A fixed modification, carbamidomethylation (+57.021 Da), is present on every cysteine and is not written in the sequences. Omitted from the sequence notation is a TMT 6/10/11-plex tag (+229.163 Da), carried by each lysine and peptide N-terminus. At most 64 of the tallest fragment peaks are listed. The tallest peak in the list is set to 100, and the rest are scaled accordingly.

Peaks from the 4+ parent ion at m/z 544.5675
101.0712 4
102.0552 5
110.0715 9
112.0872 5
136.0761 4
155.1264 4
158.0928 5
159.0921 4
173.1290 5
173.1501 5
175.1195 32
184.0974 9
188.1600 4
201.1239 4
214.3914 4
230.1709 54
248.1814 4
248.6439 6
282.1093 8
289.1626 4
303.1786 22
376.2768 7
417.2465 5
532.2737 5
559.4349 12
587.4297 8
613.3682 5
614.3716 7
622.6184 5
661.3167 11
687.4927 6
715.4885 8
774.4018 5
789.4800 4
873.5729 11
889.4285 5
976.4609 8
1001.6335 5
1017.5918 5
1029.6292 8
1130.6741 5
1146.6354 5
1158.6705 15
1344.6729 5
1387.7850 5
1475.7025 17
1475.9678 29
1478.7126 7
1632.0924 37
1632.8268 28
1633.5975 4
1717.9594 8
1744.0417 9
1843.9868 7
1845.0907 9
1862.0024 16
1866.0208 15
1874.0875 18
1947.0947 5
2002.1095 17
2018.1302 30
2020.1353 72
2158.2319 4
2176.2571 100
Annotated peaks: y1 +R = 175.1195 | y2 +Q = 303.1786 | y4 +KE = 789.4800 | y6 +VE = 1017.5918 | y7 +E = 1146.6354 | b1 +K = 587.4297 | b2 +Q = 715.4885 | b4 +WQ = 1029.6292 | b5 +E = 1158.6705 | b8 +VEK = 1744.0417 | y1-NH3 = 158.0928 | a1 = 559.4349 | a2 = 687.4927 | a3 = 873.5729 | a4 = 1001.6335 | a5 = 1130.6741 | immonium Q = 101.0712 | immonium E = 102.0552 | immonium R-NH3 = 112.0872 | immonium W = 159.0921 | whole tag = 230.1709
Shortlist: {"KQWQEVEKEQR": 0.99}
Modifications: only the fixed ones | Cleavages seen: 8 of 10 | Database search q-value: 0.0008 | Protein: Calmodulin-regulated spectrin-associated protein 3 (CAMSAP3, Q9P1Y5) | Species: Homo sapiens | Measured neutral mass: 2174.241 Da | Stretches of unproven order: W3-Q4, V6-E7

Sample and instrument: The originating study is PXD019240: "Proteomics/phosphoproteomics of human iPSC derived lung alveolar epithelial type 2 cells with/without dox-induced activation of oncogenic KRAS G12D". Sample: Homo sapiens. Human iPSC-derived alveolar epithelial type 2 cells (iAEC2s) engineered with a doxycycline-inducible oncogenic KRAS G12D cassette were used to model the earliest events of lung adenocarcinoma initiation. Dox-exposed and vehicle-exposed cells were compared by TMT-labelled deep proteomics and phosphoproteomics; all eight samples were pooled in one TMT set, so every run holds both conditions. Recorded for this sample: strain: iPSC line with NKX2-1 GFP and SFTPC tdTomato reporters; material: iPSC-derived alveolar epithelial type 2 cells; genotype: doxycycline-inducible KRAS G12D in AAVS1; extract: whole proteome; tmt mix: doxycycline vs vehicle. Proteins were cut into peptides with trypsin. Mass spectrometer used: Q Exactive HF-X. Charge deconvolution was applied to those fragments whose charge was readable.